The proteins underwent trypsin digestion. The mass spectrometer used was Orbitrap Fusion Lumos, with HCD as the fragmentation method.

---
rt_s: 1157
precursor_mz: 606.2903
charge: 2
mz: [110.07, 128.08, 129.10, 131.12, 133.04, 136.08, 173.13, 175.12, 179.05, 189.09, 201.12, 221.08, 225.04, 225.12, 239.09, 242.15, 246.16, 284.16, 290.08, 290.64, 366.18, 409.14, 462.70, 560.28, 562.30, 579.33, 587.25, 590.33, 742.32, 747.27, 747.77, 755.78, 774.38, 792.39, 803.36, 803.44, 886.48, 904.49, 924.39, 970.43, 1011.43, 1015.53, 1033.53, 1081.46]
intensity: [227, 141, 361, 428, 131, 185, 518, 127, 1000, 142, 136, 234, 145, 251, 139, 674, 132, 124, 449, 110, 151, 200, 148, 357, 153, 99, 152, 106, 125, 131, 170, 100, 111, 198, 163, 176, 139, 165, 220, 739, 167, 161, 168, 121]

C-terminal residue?
The residue is cysteine (C).

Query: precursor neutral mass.
Neutral mass = 2 × (m/z − 1.00728) = 1210.566 Da.

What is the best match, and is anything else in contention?
LQVEHPVTEC[+57.0215] [confident]

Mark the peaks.
110.07: imm. H
133.04: imm. C(cam)
173.13: internal VT-CO
179.05: y_1
201.12: internal VT
225.12: b_2-NH3
242.15: b_2
290.08: y_2-H2O
366.18: internal VEH
409.14: y_3
587.25: y_5-H2O
742.32: y_6
803.44: b_7
886.48: b_8-H2O
904.49: b_8
970.43: y_8
1015.53: b_9-H2O
1033.53: b_9
1081.46: y_9-NH3

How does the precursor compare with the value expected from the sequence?
The deviation from the calculated m/z of 606.2899 is +0.7 ppm.